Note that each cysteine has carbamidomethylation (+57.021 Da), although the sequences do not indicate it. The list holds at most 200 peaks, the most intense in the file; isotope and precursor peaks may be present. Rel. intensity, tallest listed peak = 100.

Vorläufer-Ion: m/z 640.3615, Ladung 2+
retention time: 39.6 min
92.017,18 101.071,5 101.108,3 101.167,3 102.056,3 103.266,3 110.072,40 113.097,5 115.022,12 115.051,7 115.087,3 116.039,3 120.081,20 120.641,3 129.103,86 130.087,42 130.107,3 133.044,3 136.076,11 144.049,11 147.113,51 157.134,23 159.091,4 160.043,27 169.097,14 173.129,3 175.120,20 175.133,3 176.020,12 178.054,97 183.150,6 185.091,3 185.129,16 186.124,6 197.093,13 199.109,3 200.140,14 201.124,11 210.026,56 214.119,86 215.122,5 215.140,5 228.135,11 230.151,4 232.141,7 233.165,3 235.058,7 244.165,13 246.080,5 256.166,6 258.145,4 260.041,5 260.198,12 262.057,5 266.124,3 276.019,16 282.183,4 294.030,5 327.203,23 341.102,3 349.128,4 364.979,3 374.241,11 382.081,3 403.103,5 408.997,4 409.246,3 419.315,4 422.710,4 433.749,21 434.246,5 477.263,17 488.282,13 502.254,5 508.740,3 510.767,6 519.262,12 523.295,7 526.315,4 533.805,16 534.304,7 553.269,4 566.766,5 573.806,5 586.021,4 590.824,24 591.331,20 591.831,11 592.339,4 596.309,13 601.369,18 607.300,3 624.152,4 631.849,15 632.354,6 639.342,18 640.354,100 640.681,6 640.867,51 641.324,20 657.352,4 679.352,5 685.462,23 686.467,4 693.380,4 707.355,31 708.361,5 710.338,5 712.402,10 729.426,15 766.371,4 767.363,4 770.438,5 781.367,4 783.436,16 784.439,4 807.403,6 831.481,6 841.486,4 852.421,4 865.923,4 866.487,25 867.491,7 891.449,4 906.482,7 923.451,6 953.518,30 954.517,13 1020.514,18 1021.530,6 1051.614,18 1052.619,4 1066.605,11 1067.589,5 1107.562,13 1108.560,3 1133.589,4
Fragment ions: 101.07 is imm Q; 101.11 is imm K; 110.07 is imm H; 129.10 is y1-H2O; 130.09 is y1-NH3; 130.11 is y1-H2O M+1; 147.11 is y1; 186.12 is a2; 197.09 is b2-NH3; 214.12 is b2; 215.12 is b2 M+1; 260.20 is y2; 327.20 is b3; 374.24 is y3; 433.75 is y7^2; 434.25 is y7^2 M+1; 477.26 is y8^2; 488.28 is y4; 502.25 is b9-NH3^2; 510.77 is b9^2; 533.81 is y9^2; 534.30 is y9^2 M+1; 590.82 is y10^2; 591.33 is y10^2 M+1; 591.83 is y10^2 M+2; 592.34 is y10^2 M+3; 601.37 is y5; 631.85 is prec-NH3^2; 632.35 is prec-NH3^2 M+1; 679.35 is b6; 712.40 is y6-NH3; 729.43 is y6; 866.49 is y7; 867.49 is y7 M+1; 906.48 is b8; 953.52 is y8; 954.52 is y8 M+1; 1020.51 is b9; 1066.61 is y9
Best match: VNLSHQLNNIK
Estimated probability: 99%
PTMs: none | Chemical formula: C55H94N18O17 | Calculated mass: 1278.7044 Da | Matched intensity: 41% | Cleavages seen: 10 of 10 | Measured neutral mass: 1278.708 Da

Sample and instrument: The sample derives from Homo sapiens. Experimental condition: treatment: SP1 motif DNA; method: label-free; reduction/alkylation: DTT and iodoacetamide. Digestion enzyme: trypsin. The fragments were produced by HCD.